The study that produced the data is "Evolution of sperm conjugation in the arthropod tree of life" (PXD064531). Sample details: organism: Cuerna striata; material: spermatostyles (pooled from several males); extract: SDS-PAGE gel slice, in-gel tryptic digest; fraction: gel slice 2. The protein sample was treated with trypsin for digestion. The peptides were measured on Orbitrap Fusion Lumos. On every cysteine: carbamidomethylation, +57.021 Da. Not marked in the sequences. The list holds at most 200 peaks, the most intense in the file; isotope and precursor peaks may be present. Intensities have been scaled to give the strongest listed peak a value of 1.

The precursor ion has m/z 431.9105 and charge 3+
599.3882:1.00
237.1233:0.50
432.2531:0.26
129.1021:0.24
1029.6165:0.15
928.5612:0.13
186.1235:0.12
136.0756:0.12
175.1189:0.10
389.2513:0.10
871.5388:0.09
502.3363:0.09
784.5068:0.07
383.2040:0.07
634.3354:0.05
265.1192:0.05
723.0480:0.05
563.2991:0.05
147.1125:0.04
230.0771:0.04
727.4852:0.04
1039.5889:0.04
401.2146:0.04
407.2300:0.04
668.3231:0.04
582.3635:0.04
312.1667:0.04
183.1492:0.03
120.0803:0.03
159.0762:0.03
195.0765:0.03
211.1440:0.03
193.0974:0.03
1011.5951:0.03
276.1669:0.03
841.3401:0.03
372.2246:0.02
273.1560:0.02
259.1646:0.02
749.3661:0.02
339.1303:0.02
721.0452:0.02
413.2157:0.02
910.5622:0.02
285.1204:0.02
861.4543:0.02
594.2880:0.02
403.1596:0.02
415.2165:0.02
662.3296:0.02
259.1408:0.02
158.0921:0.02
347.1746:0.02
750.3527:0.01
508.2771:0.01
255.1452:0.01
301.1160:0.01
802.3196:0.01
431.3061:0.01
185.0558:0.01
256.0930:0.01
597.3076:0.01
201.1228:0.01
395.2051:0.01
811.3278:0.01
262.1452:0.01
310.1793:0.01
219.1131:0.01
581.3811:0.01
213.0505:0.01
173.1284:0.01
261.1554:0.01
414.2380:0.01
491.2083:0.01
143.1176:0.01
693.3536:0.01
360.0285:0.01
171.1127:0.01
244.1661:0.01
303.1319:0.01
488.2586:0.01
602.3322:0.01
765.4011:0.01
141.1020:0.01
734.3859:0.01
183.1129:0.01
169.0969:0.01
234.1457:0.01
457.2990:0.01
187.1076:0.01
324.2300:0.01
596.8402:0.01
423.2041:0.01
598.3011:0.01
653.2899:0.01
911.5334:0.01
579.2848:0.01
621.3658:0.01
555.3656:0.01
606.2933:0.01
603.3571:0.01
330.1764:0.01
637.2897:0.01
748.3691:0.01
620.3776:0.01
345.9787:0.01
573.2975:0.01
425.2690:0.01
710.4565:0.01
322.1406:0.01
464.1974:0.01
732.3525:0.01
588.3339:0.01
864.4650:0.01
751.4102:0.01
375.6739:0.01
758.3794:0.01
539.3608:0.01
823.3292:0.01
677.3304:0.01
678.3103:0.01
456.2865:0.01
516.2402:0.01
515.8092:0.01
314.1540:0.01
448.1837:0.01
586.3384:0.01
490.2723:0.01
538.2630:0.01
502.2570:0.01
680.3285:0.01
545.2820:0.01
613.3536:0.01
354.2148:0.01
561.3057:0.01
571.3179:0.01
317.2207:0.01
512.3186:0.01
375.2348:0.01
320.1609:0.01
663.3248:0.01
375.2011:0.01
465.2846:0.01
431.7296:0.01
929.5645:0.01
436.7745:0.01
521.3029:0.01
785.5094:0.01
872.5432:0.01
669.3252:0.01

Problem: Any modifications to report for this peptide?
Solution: The answer is no.

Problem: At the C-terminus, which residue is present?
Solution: Arginine, i.e. R.

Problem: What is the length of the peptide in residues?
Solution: 12 residues in total.

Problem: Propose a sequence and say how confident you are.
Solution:
1. TYTGSGKPILTR | 99%

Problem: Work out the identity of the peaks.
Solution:
- 175.1189: y1+
- 276.1669: y2+
- 389.2513: y3+
- 502.3363: y4+
- 599.3882: y5+
- 727.4852: y6+
- 784.5068: y7+
- 871.5388: y8+
- 928.5612: y9+
- 1029.6165: y10+
- 596.8402: y11++
- 265.1192: b2+
- 158.0921: y1-NH3+
- 259.1408: y2-NH3+
- 372.2246: y3-NH3+
- 186.1235: y3-H2O++
- 581.3811: y5-H2O+
- 582.3635: y5-NH3+
- 710.4565: y6-NH3+
- 911.5334: y9-NH3+
- 1011.5951: y10-H2O+
- 677.3304: b7-H2O+
- 678.3103: b7-NH3+
- 237.1233: a2+
- 159.0762: internal TG
- 183.1492: internal PI-CO
- 211.1440: internal PI
- 255.1452: internal SGK-H2O
- 273.1560: internal SGK
- 303.1319: internal TGSG
- 322.1406: internal YTG
- 324.2300: internal PIL
- 330.1764: internal GSGK
- 136.0756: imm(Y)
- 785.5094: y7+ isotope
- 872.5432: y8+ isotope
- 929.5645: y9+ isotope

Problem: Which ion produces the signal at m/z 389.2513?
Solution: m/z 389.2513, ion y3+, the last 3 residues (LTR), charge 1+.

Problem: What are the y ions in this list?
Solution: y1, y2, y3, y4, y5, y6, y7, y8, y9, y10 and y11.

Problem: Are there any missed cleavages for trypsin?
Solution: None present.

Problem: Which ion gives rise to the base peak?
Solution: The annotation at m/z 599.3882 is y5+, which stands for the last 5 residues (PILTR), charge 1+.